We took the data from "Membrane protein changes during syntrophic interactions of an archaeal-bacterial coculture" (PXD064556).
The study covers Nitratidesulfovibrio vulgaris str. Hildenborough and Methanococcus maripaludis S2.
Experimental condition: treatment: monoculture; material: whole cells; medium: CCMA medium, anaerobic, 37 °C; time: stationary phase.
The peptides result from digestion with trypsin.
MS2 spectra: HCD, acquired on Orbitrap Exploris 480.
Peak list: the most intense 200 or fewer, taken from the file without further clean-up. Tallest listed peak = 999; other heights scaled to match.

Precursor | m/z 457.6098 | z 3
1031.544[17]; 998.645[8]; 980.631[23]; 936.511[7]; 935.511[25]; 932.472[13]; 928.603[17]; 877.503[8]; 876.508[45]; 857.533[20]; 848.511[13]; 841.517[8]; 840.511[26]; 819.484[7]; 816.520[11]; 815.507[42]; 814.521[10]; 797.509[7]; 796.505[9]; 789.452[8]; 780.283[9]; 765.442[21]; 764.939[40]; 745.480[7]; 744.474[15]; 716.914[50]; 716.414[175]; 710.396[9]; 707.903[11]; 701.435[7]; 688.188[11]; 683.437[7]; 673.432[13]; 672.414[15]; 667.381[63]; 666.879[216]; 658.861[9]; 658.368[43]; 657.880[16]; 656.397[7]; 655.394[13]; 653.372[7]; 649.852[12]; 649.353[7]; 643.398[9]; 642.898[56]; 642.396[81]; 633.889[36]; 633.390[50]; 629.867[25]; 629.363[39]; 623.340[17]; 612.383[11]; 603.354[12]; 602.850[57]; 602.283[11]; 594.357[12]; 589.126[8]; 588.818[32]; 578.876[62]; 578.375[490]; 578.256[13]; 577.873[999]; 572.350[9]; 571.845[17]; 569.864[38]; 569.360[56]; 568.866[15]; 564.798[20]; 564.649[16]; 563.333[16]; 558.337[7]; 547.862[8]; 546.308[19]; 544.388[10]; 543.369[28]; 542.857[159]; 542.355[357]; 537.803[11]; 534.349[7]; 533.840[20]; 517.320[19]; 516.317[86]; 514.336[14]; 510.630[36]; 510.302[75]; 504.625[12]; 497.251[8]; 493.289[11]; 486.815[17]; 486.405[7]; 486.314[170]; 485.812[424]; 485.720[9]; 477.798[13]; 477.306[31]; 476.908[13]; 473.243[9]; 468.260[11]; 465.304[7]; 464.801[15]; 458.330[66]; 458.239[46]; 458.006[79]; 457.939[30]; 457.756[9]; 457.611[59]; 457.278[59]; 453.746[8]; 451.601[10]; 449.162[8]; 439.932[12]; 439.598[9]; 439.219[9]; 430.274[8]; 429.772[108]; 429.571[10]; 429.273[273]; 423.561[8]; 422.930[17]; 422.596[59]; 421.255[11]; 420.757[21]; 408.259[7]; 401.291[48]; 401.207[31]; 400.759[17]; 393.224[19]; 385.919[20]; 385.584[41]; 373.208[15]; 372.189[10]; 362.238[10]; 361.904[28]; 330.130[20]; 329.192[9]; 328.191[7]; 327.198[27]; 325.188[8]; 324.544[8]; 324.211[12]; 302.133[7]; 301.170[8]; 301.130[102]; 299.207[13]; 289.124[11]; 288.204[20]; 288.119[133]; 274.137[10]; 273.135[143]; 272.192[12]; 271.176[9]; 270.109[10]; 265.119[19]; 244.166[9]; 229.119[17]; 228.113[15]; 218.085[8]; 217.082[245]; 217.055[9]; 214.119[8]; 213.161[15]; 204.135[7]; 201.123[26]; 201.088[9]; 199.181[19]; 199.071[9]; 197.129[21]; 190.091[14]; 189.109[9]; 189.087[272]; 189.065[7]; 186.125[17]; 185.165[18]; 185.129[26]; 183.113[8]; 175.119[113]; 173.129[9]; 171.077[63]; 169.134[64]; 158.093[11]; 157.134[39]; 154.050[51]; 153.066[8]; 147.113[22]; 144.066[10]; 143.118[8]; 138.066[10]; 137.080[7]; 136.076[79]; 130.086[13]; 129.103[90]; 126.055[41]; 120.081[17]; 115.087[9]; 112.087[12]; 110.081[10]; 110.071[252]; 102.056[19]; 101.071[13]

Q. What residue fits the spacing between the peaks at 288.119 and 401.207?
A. Spacing 113.088 -> leucine or isoleucine (L/I), residue mass 113.084.

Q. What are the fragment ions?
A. 175.119 y1, 543.369 y4, 272.192 y4(2+), 672.414 y5, 400.759 y6(2+), 857.533 y7, 429.273 y7(2+), 485.812 y8(2+), 542.355 y9(2+), 361.904 y9(3+), 577.873 y10(2+), 385.584 y10(3+), 642.396 y11(2+), 217.082 b2, 288.119 b3, 401.207 b4, 158.093 y1-17, 655.394 y5-17, 840.511 y7-17, 420.757 y7-17(2+), 533.840 y9-17(2+), 568.866 y10-18(2+), 569.360 y10-17(2+), 633.390 y11-18(2+), 199.071 b2-18, 270.109 b3-18, 189.087 a2, 373.208 a4, 451.601 precursor-18(3+), 457.611 precursor(3+), 157.134 internal AL-28, 185.129 internal AL, 185.165 internal VL-28, 186.125 internal GK, 201.088 internal EA, 201.123 internal EV-28, 213.161 internal VL, 229.119 internal EV, 299.207 internal IGK, 102.056 Imm-E, 112.087 Imm-R-17, 190.091 a2 isotope, 218.085 b2 isotope, 289.124 b3 isotope, 362.238 y9(3+) isotope, 385.919 y10(3+) isotope, 421.255 y7-17(2+) isotope, 429.772 y7(2+) isotope, 430.274 y7(2+) 2nd isotope, 486.314 y8(2+) isotope, 486.815 y8(2+) 2nd isotope, 542.857 y9(2+) isotope, 569.864 y10-17(2+) isotope, 578.375 y10(2+) isotope, 578.876 y10(2+) 2nd isotope, 633.889 y11-18(2+) isotope, 642.898 y11(2+) isotope, 643.398 y11(2+) 2nd isotope, 656.397 y5-17 isotope, 841.517 y7-17 isotope

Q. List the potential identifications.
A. SEALIGKEVLRR - 0.99
Further peaks fit a co-eluting peptide: HYPVQLRPQGHDIIR, charge 4, m/z 458.00; its peaks: 288.204 y2, 301.130 b2, 401.291 y3, 497.251 b4, 516.317 y4, 653.372 y5, 710.396 y6, 935.511 y8